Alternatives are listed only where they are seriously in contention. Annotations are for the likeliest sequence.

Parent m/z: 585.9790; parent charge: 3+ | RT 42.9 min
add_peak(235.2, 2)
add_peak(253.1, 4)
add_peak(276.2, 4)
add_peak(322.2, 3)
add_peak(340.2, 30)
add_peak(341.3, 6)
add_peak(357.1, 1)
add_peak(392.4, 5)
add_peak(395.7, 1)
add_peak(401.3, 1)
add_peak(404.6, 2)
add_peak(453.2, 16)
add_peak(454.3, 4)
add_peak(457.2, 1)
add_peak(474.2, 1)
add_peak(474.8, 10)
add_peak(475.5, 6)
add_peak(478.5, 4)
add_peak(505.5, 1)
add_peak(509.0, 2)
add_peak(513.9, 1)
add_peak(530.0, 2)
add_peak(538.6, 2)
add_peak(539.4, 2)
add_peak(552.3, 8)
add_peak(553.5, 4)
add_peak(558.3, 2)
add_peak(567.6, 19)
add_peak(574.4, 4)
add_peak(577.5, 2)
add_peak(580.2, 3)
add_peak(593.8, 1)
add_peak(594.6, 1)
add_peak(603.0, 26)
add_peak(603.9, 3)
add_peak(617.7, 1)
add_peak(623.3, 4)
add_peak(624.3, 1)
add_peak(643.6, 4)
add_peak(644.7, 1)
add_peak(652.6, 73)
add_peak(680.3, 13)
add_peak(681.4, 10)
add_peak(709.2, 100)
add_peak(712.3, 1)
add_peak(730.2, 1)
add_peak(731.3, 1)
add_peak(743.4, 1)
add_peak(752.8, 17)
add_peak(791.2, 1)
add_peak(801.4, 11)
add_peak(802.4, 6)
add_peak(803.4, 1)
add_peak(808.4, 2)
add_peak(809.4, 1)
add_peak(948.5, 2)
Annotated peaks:
y2: 253.1
y3: 340.2
y4: 453.2
y5: 552.3
y6: 623.3
y7: 680.3
y8: 808.4
y9^2: 478.5
b6: 801.4
b7: 948.5
b7^2: 474.8
b9^2: 567.6
b10^2: 603.0
b11^2: 652.6
b12^2: 709.2
b13^2: 752.8
y2-18: 235.2
b9-18^2: 558.3
y4 13C: 454.3
y6 13C: 624.3
b6 13C: 802.4
y8 13C: 809.4
What it could be:
1. (+229.16)-LDNASAFQGAVISPH [near certain, 99%]
PTMs: a TMT 6/10/11-plex tag on the N-terminus; Elemental formula: C75[13C]4H123N20[15N]O24; Theoretical neutral mass: 1754.9154 Da; Matched intensity: 81%; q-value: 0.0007; Source protein: Pyruvate carboxylase, mitochondrial (PC, P11498); Cleavage: one end was not made by the enzyme; Order taken from the database: L1-A6, P14-H15

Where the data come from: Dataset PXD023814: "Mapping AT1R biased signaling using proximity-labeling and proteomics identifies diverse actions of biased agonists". Species sampled: Homo sapiens. Sample details: material: cells (streptavidin-enriched proximity-labeled proteins); genotype: doxycycline-inducible AT1R-APEX overexpression; extract: biotin-streptavidin enrichment; method: TMT multiplexed labeling, Orbitrap. Proteolytic enzyme: trypsin. Method used for fragmentation: CID. Fragments were measured at unit resolution, so match them within 0.5 m/z.